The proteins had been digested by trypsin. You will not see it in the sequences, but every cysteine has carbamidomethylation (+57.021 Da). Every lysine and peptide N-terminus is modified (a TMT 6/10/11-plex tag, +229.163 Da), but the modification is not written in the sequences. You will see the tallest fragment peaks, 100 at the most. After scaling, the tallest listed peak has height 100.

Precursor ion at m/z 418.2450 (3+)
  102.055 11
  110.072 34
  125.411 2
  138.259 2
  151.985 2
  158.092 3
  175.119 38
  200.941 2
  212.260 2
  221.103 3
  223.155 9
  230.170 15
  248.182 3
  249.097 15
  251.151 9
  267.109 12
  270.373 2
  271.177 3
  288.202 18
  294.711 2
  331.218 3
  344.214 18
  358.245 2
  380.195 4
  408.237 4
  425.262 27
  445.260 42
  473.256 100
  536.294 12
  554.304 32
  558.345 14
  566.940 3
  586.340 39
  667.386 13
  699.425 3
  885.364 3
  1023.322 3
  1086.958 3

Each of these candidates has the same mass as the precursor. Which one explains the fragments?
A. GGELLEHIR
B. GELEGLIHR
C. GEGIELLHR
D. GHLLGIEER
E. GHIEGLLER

Pick A, GGELLEHIR. Matched b and y ions per candidate: 9 for A, 2 for B, 5 for C, 1 for D and 1 for E.

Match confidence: very high
Fragment annotation:
- 175.119: y1
- 288.202: y2
- 425.262: y3
- 554.304: y4
- 667.386: y5
- 344.214: b2
- 473.256: b3
- 586.340: b4
- 699.425: b5
- 158.092: y1-NH3
- 271.177: y2-NH3
- 408.237: y3-NH3
- 536.294: y4-H2O
- 445.260: a3
- 558.345: a4
- 223.155: int(HI-CO)
- 249.097: int(EH-H2O)
- 251.151: int(HI)
- 267.109: int(EH)
- 380.195: int(LEH)
- 102.055: imm(E)
- 110.072: imm(H)
- 230.170: cleaved tag